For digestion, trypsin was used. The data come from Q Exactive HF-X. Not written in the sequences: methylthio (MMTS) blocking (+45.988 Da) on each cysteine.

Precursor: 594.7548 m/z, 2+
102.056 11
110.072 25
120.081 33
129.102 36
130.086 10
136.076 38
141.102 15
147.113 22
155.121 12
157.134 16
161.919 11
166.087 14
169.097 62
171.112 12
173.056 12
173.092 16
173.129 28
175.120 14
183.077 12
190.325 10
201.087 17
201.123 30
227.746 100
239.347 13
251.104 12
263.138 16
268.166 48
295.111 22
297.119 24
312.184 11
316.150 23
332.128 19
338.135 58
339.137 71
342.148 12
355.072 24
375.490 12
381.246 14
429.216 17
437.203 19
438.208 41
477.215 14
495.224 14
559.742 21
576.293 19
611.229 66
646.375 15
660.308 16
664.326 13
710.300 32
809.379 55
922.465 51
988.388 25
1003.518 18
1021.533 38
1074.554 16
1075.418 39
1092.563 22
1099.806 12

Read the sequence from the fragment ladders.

Precursor at m/z 594.7548 and 2+, hence neutral mass 1187.495 Da.

y ions: C-terminus first, starting mass water plus a proton (19.018):
y1 175.120: +156.102 = R
y? 611.229: +436.109 = a gap of unknown composition
y? 710.300: +99.071 = V
y? 988.388: +278.088 = a mass that would fit D + Y, or M + M(+15.99)
y? 1075.418: +87.030 = S
From the final y ion to the full peptide (MH+): 113.08 = L/I

The b-ion series, read from the N-terminus, with a start of 1.007 (one proton):
b2 201.123: +200.116 = a mass that would fit L/I + S, or T + V
b3 316.150: +115.027 = D

Between the cleavages of b 316.150 and y 710.300, by the precursor mass: 163.06 = Y

Result: LSDYV<436.109>R, incomplete where a mass is shown. L is written for L/I.

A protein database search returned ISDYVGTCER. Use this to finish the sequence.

GTC(+45.99)E weighs 436.109, for the gap of 436.109.
Calculated mass 1187.495 Da; observed 1187.495 Da.

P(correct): 99%
Explained peaks: 175.120 y1, 611.229 y5, 710.300 y6, 988.388 y8, 1075.418 y9, 201.123 b2, 316.150 b3, 173.129 a2, 102.056 imm E, 136.076 imm Y